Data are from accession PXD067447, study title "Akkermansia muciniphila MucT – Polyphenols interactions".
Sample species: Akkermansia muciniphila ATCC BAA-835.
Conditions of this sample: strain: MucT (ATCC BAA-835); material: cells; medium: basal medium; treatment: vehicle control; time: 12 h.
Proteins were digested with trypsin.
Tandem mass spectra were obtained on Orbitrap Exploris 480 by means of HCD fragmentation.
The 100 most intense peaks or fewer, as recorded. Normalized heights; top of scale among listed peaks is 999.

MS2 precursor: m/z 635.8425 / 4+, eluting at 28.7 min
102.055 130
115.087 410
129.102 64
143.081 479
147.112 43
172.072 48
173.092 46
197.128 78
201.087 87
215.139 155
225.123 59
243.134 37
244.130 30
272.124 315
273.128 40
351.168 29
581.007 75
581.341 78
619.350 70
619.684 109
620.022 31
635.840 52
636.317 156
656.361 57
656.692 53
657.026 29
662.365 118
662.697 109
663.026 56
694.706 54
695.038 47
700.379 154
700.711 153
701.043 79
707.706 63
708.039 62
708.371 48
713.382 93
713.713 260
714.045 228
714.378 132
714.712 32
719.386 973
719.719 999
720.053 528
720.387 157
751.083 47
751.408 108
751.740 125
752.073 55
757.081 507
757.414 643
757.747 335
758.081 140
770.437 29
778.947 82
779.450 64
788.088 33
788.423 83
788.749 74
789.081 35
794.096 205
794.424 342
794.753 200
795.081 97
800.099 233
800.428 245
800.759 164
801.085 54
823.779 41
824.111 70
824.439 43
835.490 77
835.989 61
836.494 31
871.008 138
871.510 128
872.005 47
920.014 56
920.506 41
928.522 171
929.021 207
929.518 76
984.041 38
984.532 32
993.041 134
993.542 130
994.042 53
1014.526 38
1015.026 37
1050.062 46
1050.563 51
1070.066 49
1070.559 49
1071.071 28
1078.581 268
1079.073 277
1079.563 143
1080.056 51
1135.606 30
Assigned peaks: 719.719 [y19+++ M+1], 719.386 [y19+++], 757.414 [y20+++ M+1], 720.053 [y19+++ M+2], 757.081 [y20+++], 143.081 [b2+], 115.087 [a2+], 757.747 [y20+++ M+2], 272.124 [b3+], 1079.073 [y19++ M+1], 1078.581 [y19++], 800.428 [y21+++ M+1], 800.099 [y21+++], 929.021 [y16++ M+1], 928.522 [y16++], 800.759 [y21+++ M+2], 720.387 [y19+++ M+3], 215.139 [int(EL-CO)], 700.379 [y18+++], 700.711 [y18+++ M+1], 758.081 [y20+++ M+3], 871.008 [y15++], 993.041 [y17++], 102.055 [Imm-E], 993.542 [y17++ M+1], 871.510 [y15++ M+1], 662.365 [y17+++], 662.697 [y17+++ M+1], 619.684 [y16+++ M+1], 201.087 [int(AE)], 778.947 [y13++], 701.043 [y18+++ M+2], 581.341 [y15+++ M+1], 835.490 [y14++], 929.518 [y16++ M+2], 581.007 [y15+++], 619.350 [y16+++], 824.111 [y22+++ M+1], 129.102 [y1-H2O+], 779.450 [y13++ M+1], 835.989 [y14++ M+1], 225.123 [int(EL-H2O)], 663.026 [y17+++ M+2], 920.014 [y16-NH3++], 994.042 [y17++ M+2], 635.840 [precursor++++], 1050.563 [y18++ M+1], 1070.559 [y19-NH3++ M+1], 1070.066 [y19-NH3++], 172.072 [int(GN)], 872.005 [y15++ M+2], 173.092 [y3-NH3++], 1050.062 [y18++], 147.112 [y1+], 824.439 [y22+++ M+2], 823.779 [y22+++], 273.128 [b3+ M+1], 984.041 [y17-H2O++], 243.134 [int(EL)], 620.022 [y16+++ M+2], 836.494 [y14++ M+2], 244.130 [a3+], 770.437 [y13-NH3++]
Best candidate: AAELGNEDALANVERVREKLNTK, 0.99
Theoretical neutral mass: 2539.3354 Da
Precursor mass error: +2.1 ppm
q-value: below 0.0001
From protein: Sel1 domain protein repeat-containing protein (Amuc_2163, B2UPU2)
Location: 896-918
Species: Akkermansia muciniphila
Precursor neutral mass: 2539.341 Da
Stretches of unproven order: A11-T22